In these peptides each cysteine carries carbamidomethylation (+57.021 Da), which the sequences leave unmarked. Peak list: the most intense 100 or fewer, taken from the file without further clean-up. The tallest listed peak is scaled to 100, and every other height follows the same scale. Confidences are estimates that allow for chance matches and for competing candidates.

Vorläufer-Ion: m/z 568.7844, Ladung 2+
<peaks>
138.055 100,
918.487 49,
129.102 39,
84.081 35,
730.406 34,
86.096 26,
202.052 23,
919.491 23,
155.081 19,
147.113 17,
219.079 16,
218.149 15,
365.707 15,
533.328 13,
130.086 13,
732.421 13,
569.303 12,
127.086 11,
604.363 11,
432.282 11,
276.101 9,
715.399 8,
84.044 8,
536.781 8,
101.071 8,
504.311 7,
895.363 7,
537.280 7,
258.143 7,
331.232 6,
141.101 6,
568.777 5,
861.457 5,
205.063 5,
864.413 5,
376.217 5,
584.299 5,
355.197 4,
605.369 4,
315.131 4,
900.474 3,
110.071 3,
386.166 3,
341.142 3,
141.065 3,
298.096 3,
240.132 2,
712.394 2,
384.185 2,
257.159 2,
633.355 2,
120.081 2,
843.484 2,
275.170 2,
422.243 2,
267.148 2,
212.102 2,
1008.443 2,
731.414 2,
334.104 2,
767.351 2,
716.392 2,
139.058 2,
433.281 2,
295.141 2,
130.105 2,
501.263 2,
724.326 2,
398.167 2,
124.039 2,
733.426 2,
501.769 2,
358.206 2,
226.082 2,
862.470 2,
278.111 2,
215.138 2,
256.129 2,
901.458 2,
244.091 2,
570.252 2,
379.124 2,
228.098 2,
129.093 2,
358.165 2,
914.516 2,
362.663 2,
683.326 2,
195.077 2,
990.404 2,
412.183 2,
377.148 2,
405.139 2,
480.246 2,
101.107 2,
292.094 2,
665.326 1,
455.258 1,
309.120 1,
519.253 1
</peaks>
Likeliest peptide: AM[+15.9949]GEQATTLAK, confident
Theoretical neutral mass: 1135.5543 Da | Error: -0.1 ppm | Share of listed intensity explained: 54% | Bond coverage: 9 of 10 | Protein match: propionyl-CoA carboxylase (MEDL_16822, A0A8S3R5Q7) | Species: Mytilus edulis | Order not fixed by the main ion series: A1-M2
What each peak is: 918.487 (y9), 129.102 (y1-18), 84.081 (immonium K-17), 86.096 (immonium L/I), 919.491 (y9 13C), 155.081 (b2-64), 147.113 (y1), 219.079 (b2), 218.149 (y2), 533.328 (y5), 130.086 (y1-17), 732.421 (y7), 604.363 (y6), 432.282 (y4), 276.101 (b3), 715.399 (y7-17), 84.044 (immonium E-18), 536.781 (precursor-64^2+), 101.071 (immonium Q), 537.280 (precursor-64^2+ 13C), 331.232 (y3), 861.457 (y8), 605.369 (y6 13C), 315.131 (int(GEQ)), 900.474 (y9-18), 386.166 (int(GEQA)), 341.142 (b4-64), 212.102 (b3-64), 334.104 (int(M[+15.9949]GE)), 433.281 (y4 13C), 130.105 (y1-18 13C), 733.426 (y7 13C), 358.206 (y7-17^2+), 901.458 (y9-17), 377.148 (a4), 405.139 (b4), 101.107 (immonium K)

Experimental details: Species: Mytilus edulis. The sample: material: digestive gland mitochondria; extract: phosphoprotein enrichment; treatment: hypoxia-reoxygenation (10 min anoxia, 15 min reoxygenation). Protease for the digest: trypsin. Acquired on Q Exactive.